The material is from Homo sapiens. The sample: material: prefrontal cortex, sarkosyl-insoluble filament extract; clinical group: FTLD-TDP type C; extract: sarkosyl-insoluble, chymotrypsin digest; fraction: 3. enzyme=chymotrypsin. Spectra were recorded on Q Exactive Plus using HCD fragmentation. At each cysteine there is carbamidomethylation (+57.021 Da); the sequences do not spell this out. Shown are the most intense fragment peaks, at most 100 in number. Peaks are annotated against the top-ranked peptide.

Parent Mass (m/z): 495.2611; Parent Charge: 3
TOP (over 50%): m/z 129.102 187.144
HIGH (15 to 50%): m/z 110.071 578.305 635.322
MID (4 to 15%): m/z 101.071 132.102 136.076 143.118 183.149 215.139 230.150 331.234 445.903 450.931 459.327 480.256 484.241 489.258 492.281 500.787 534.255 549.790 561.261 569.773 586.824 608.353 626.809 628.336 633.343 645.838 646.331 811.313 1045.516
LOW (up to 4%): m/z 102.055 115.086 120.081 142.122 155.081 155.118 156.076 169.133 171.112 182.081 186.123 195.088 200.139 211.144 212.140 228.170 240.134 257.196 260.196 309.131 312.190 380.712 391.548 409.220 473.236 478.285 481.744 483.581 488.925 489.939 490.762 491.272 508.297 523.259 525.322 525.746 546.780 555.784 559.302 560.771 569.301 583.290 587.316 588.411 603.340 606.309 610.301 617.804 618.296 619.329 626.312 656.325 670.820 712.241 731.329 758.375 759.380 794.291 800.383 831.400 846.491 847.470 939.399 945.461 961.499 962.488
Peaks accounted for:
mz,ion
132.102,y1 +L
331.234,y3 +KA
459.327,y4 +K
847.470,y7 +CEV
549.790,y9++ +HN
578.305,y10++ +G
635.322,y11++ +N
215.139,b2 +TI
523.259,b5 +NGH
569.301,y10-H2O++
626.312,y11-H2O++
626.809,y11-NH3++
187.144,a2
489.258,p-H2O+++
309.131,int(NGH)
102.055,Imm-E
110.071,Imm-H
Sequences that fit: {"TINGHNCEVKKAL": "confident"}
Elemental formula: C62H106N20O20S | Monoisotopic mass: 1482.7613 Da | Error: +0.1 ppm | Intensity explained: 34% | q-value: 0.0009 | Taxon: Homo sapiens | Termini: one end was not made by the enzyme